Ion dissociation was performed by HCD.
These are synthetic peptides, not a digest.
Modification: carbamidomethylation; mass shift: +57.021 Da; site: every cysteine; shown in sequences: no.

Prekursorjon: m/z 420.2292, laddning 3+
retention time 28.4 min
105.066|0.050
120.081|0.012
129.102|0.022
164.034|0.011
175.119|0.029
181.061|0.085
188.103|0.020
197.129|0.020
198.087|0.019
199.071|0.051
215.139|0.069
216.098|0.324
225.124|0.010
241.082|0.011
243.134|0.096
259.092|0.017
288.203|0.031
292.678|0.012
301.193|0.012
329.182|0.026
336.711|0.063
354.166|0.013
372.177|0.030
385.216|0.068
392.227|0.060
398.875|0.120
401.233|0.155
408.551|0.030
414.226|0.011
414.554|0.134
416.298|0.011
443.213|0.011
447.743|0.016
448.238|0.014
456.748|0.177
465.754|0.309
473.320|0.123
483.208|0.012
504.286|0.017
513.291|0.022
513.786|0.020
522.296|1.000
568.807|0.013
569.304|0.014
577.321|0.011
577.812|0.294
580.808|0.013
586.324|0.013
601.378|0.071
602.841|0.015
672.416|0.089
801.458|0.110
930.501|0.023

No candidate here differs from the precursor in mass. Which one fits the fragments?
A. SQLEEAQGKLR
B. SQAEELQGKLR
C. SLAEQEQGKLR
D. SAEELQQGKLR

Best fit: A

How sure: near certain, 99%
What each peak is: 175.119 (y1), 188.103 (a2), 198.087 (b2-H2O), 199.071 (b2-NH3), 215.139 (internal-LE-CO), 216.098 (b2), 225.124 (internal-LE-H2O), 241.082 (internal-EE-H2O), 243.134 (internal-LE), 259.092 (internal-EE), 288.203 (y2), 292.678 (y5-NH3 2+), 301.193 (y5 2+), 329.182 (b3), 336.711 (y6 2+), 354.166 (internal-LEE-H2O), 372.177 (internal-LEE), 392.227 (y7-H2O 2+), 401.233 (y7 2+), 414.226 (prec-H2O 3+), 414.554 (prec-NH3 3+), 416.298 (y3), 443.213 (internal-LEEA), 456.748 (y8-H2O 2+), 465.754 (y8 2+), 473.320 (y4), 513.291 (y9-H2O 2+), 513.786 (y9-NH3 2+), 522.296 (y9 2+), 577.321 (y10-H2O 2+), 577.812 (y10-NH3 2+), 586.324 (y10 2+), 601.378 (y5), 672.416 (y6), 801.458 (y7), 930.501 (y8)